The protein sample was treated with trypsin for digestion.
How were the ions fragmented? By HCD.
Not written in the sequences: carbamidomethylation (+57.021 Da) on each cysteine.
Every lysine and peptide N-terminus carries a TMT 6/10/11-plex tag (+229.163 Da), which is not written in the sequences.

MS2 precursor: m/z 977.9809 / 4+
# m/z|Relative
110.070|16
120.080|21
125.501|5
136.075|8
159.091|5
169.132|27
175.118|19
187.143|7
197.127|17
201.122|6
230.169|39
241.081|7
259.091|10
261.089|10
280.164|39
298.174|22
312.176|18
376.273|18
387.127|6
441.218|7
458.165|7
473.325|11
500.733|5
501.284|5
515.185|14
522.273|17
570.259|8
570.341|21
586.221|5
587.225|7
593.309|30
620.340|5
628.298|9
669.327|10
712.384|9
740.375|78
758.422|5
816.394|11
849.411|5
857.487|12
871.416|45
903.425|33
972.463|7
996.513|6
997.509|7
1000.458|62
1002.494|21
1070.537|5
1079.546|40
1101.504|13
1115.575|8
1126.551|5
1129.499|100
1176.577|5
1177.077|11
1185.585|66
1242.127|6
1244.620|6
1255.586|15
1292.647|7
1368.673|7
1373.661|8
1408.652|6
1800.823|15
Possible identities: {"YEAFMEEPVTIPDKPNSEEEIVSFVEEHR": "99%"}
Mods: only the fixed ones
Elemental formula: C169[13C]8H268N38[15N]2O57S
Calculated mass: 3907.9232 Da
Cleavages seen: 22 of 28
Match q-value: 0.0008
Observed mass: 3907.894 Da
Termini: one end was not made by the enzyme
Fragment matches: 1129.499 = b7, 740.375 = b4, 1185.585 = y18^2, 1000.458 = b6, 871.416 = b5, 1079.546 = y16^2, 230.169 = intact tag, 280.164 = int. PVT-H2O, 903.425 = y7, 593.309 = b3, 169.132 = int. PV-CO, 298.174 = int. PVT, 570.341 = int. PDK, 120.080 = immonium F, 1002.494 = y8, 175.118 = y1, 312.176 = y2, 197.127 = int. PV, 522.273 = b2, 110.070 = immonium H, 1800.823 = y15, 1101.504 = a7, 816.394 = y6, 1177.077 = y18-NH3^2, 261.089 = int. ME, 259.091 = int. EE, 669.327 = y5, 712.384 = a4, 570.259 = y4, 136.075 = immonium Y, 1115.575 = y9, 1373.661 = y11, 1292.647 = y20^2, 972.463 = a6, 441.218 = y3, 241.081 = int. EE-H2O, 1408.652 = b10-H2O, 201.122 = int. VT, 1244.620 = y10, 1242.127 = y19^2, 1176.577 = y18-H2O^2, 1070.537 = y16-H2O^2